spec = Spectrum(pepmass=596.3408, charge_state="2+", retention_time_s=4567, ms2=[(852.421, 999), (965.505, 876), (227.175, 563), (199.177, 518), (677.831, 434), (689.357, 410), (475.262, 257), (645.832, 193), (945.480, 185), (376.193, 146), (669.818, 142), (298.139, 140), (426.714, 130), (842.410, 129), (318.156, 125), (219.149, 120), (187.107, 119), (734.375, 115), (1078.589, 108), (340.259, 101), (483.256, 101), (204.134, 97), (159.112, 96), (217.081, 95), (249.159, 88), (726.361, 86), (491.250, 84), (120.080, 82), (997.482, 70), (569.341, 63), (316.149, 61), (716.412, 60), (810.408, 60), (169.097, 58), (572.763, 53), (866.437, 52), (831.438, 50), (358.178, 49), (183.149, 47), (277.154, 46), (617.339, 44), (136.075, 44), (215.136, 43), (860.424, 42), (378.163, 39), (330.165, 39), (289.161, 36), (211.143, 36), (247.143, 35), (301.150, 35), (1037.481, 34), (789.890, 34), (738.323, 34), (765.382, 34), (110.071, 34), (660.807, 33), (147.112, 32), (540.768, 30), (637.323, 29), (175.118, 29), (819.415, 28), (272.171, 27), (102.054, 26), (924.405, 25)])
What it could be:
- LLIYK[+114.0317]ASNR | high, 90%
PTMs: glutarylation on K5 | Formula: C54H90N14O16 | Precursor error: +0.9 ppm | Explained intensity: 46% | Bond coverage: 7 of 8
Assigned peaks:
136.08  imm Y
175.12  y1
227.18  b2
249.16  int(IY-CO)
277.15  int(IY)
289.16  y2
340.26  b3
376.19  y3
426.71  y6++
483.26  y7++
689.36  y5
852.42  y6
965.51  y7
1078.59  y8

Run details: Peptides were generated by digestion with trypsin. Acquisition instrument: LTQ Orbitrap Elite.